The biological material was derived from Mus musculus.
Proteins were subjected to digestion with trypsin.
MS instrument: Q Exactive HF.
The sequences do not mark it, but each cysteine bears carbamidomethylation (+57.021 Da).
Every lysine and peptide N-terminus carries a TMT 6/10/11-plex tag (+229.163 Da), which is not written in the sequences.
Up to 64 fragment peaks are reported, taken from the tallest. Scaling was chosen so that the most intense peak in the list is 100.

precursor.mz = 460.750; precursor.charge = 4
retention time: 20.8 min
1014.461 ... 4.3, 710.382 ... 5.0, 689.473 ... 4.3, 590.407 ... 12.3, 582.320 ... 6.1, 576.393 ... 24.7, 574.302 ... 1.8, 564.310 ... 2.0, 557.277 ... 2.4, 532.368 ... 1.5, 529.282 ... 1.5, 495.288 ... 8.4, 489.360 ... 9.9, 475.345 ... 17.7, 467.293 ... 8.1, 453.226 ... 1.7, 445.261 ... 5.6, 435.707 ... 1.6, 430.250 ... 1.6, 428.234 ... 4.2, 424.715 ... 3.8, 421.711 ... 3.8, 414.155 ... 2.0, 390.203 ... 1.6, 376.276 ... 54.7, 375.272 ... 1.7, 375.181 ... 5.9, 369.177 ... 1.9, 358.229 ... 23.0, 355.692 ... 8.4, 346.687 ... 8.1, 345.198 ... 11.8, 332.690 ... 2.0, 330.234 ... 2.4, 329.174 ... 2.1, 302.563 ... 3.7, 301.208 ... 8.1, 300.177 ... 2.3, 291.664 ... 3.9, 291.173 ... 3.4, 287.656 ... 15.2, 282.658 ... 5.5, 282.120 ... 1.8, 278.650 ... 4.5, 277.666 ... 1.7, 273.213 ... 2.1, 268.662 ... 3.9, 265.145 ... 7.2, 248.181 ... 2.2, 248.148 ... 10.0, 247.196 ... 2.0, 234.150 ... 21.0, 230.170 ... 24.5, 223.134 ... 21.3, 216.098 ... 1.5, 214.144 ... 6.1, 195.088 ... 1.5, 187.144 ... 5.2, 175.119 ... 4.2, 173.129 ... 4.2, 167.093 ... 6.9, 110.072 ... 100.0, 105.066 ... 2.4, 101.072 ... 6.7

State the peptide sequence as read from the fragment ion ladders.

For precursor m/z 460.750 and charge 4+: neutral mass 1838.971 Da.

y series | from C-terminus | start H2O + H+ (19.018):
y1 376.276: +357.258 = K(+229.16)
y2 475.345: +99.069 = V
y3 576.393: +101.048 = T
y4 689.473: +113.080 = L/I
How far from the last y ion to MH+? 1150.51 = a stretch of undetermined residues

b ladder from the N-terminus, baseline proton = 1.007:
b1 301.208: +300.201 = A with the terminal +229.16
b2 358.229: +57.021 = G
b3 495.288: +137.059 = H
b4 582.320: +87.032 = S
b5 710.382: +128.062 = Q
b ion 1014.461: +304.079 = a stretch of undetermined residues

Between the cleavages of b 1014.461 and y 689.473, by the precursor mass: 137.05 = H

Combined: AGHSQ[304.079 Da]HLTVK. These steps give only the mass of each gap. Any L could be I.

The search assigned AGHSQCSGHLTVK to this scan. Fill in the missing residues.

C[Carbamidomethyl]SG weighs 304.084, for the gap of 304.079.
Whole peptide: calculated 1838.983 Da, measured 1838.971.

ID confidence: 0.90
Annotated peaks: y1 at 376.276, y2 at 475.345, y3 at 576.393, y4 at 689.473, b1 at 301.208, b2 at 358.229, b3 at 495.288, b3 2+ at 248.148, b4 at 582.320, b4 2+ at 291.664, b5 at 710.382, b5 2+ at 355.692, b6 2+ at 435.707, b8 at 1014.461, b4-H2O at 564.310, b4-H2O 2+ at 282.658, b5-H2O 2+ at 346.687, a1 at 273.213, a2 at 330.234, a3 at 467.293, int(GH-CO) at 167.093, int(GH) at 195.088, int(SQ) at 216.098, int(GHS) at 282.120, Imm-Q at 101.072, Imm-H at 110.072, tag ion at 230.170